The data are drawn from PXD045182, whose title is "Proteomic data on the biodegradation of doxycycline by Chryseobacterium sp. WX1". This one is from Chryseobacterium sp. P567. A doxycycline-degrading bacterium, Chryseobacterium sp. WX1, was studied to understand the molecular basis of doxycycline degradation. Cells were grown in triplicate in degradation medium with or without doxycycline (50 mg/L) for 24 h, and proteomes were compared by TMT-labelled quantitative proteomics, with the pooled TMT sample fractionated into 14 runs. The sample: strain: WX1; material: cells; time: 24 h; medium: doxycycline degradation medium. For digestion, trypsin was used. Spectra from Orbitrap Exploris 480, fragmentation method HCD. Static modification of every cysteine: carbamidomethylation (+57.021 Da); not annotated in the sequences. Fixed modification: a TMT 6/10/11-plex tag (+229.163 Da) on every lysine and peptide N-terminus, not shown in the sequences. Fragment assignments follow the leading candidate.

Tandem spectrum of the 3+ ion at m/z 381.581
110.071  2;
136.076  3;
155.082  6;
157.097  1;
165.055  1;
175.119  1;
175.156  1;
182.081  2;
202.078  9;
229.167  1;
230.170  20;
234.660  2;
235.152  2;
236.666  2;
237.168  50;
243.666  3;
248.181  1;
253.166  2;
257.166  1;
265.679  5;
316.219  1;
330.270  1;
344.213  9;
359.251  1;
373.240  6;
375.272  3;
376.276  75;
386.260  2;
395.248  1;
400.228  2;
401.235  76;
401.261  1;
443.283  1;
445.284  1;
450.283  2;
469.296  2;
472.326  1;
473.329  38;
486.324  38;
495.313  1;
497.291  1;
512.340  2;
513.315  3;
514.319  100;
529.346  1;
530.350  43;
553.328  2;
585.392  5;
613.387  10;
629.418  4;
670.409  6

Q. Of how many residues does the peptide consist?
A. Length: 7 residues.

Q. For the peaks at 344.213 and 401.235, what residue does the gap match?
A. Observed difference: 57.022. Matching residue: glycine (G). Residue mass: 57.021.

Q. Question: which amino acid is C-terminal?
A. Lysine, i.e. K.

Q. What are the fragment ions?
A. 514.319 b_3, 401.235 b_2, 376.276 y_1, 237.168 y_2²⁺, 530.350 y_3, 473.329 y_2, 486.324 a_3, 230.170 whole tag, 613.387 b_4, 344.213 b_1, 373.240 a_2, 670.409 b_5, 155.082 GP internal, 265.679 y_3²⁺, 585.392 a_4, 629.418 y_4, 512.340 y_3-H2O, 316.219 a_1, 257.166 y_3-NH3²⁺, 359.251 y_1-NH3, 157.097 VG internal, 497.291 b_3-NH3

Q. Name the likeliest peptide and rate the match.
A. NGLVGPK
Reliability: very strong, 99%